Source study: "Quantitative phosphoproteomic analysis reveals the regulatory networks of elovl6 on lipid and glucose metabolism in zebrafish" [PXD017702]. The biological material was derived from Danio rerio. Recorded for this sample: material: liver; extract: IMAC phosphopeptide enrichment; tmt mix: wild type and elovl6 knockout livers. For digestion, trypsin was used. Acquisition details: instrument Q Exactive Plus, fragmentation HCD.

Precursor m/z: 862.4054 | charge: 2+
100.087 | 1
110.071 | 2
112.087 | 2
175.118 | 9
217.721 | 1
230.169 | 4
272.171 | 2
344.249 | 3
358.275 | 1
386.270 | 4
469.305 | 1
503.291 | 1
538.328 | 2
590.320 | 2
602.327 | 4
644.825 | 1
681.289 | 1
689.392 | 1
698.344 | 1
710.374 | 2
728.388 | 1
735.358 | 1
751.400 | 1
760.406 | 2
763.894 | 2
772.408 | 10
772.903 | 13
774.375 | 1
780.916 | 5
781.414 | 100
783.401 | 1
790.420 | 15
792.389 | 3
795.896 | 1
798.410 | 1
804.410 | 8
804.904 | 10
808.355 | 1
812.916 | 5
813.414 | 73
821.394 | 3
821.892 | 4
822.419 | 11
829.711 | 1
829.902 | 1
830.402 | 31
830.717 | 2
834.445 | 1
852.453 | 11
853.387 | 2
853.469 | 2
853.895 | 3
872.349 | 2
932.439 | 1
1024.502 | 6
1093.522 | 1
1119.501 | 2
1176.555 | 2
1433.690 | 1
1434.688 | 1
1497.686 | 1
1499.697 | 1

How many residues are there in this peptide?
It contains 13 residues.

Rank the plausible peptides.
{"[TMT6plex]-RM[Oxidation]S[Phospho]GDYVSSAAVR": "99%"}

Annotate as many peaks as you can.
- y1, 175.118
- y5, 503.291
- y6, 590.320
- y7, 689.392
- y8, 852.453
- y10, 1024.502
- b1, 386.270
- b5, 872.349
- y8-H2O, 834.445
- y11-H3PO4, 1093.522
- b2-CH4SO, 469.305
- b3-H3PO4, 602.327
- b5-H3PO4, 774.375
- b5-CH4SO, 808.355
- b10-H2O++, 681.289
- a1, 358.275
- p-H3PO4++, 813.414
- p-CH4SO++, 830.402
- p-NH3++, 853.895
- imm(R-NH3), 112.087
- whole tag, 230.169

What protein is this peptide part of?
Cordon-bleu protein-like 1b (cobll1b, A0A8M6Z2T6), residues 864 to 876.